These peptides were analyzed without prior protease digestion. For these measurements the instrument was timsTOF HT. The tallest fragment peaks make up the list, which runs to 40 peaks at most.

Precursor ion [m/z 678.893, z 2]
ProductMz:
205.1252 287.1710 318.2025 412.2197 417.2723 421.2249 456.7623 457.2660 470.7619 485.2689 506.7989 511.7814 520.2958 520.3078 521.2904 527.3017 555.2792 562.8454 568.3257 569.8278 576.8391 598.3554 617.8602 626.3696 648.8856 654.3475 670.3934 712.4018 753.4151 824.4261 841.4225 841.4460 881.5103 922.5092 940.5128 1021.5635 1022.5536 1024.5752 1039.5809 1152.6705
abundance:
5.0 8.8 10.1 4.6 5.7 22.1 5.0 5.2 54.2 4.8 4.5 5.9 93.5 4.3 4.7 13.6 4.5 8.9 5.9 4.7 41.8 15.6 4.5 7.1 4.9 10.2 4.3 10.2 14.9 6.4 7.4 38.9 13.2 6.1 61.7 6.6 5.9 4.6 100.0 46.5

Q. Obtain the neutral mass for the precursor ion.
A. Multiplying (m/z − 1.00728) by 2 gives a neutral mass of 1355.771 Da.

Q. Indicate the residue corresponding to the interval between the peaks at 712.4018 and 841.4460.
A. The gap is 129.0442, which matches glutamate (E), residue mass 129.0426.

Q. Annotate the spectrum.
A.
318.2025  y3 +IVS
417.2723  y4 +V
287.1710  b3 +ASK
485.2689  b5 +PT
598.3554  b6 +L
712.4018  b7 +N
841.4460  b8 +E
421.2249  b8^2
940.5128  b9 +V
470.7619  b9^2
1039.5809  b10 +V
520.2958  b10^2
1152.6705  b11 +I
576.8391  b11^2
626.3696  b12^2 +V
824.4261  b8-17
412.2197  b8-18^2
922.5092  b9-18
1021.5635  b10-18
1022.5536  b10-17
511.7814  b10-17^2
568.3257  b11-17^2
617.8602  b12-17^2
555.2792  internal PTLNE
654.3475  internal PTLNEV

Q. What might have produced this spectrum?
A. ASKPTLNEVVIVS
Conf.: 99%

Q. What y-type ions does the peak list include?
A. y3 and y4.

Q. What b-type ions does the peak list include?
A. b3, b5, b6, b7, b8, b9, b10, b11 and b12.

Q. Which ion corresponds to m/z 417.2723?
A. That's y4 at m/z 417.2723, in other words the last 4 residues (VIVS), charge 1+.

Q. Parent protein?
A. Acetyl-CoA acetyltransferase, mitochondrial (Acat1, Q8QZT1), residues 31 to 43.